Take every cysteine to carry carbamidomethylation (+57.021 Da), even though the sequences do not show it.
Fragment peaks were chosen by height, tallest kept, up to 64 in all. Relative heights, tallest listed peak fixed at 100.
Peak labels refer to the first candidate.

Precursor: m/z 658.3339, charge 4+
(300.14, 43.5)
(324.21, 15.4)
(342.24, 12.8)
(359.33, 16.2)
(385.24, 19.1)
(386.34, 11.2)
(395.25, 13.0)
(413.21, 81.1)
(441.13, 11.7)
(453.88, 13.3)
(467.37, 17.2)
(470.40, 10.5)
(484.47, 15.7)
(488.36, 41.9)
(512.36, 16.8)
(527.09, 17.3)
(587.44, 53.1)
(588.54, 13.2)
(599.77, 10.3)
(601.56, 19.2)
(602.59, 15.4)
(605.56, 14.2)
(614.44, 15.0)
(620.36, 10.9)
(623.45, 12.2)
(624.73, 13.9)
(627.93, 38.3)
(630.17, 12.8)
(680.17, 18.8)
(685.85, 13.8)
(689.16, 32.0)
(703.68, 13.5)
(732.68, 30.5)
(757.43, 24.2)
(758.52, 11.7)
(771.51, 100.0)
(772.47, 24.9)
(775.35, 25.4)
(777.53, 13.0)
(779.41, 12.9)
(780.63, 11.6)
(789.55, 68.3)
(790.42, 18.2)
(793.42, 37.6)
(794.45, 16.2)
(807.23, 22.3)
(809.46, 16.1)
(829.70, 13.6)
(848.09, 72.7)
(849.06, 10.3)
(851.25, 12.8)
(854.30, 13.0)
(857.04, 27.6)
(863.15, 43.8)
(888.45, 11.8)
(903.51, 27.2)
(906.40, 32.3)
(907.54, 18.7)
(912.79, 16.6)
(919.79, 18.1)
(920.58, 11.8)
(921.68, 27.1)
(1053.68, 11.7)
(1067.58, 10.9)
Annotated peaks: y7 = 771.51, b17-H2O^2 = 848.09, y15^2 = 789.55, y5 = 587.44, y16^2 = 863.15, y4 = 488.36, b12^2 = 627.93, b8 = 793.42, b9 = 906.40, y13^2 = 689.16, y14^2 = 732.68, b17^2 = 857.04, b8-H2O = 775.35, y7 isotope = 772.47, b9 isotope = 907.54, y17^2 = 919.79, y3 = 359.33, b8 isotope = 794.45, y5 isotope = 588.54, y3-NH3 = 342.24, b9-H2O = 888.45
Candidate sequences:
- TTSADGFILFNSGDGNDFIAVELVK (confidence 90%)
Modifications: none
Molecular formula: C118H180N28O40
Monoisotopic mass: 2629.2912 Da
Matched intensity: 50%
Measured neutral mass: 2629.306 Da
Order not fixed by the main ion series: T1-I8, G13-D17, I19-A20, L23-K25

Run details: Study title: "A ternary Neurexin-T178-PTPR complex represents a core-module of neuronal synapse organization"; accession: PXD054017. The study covers Mus musculus and Rattus norvegicus. Digest: trypsin. The fragments were produced by CID. Fragment tolerance: 0.5 m/z.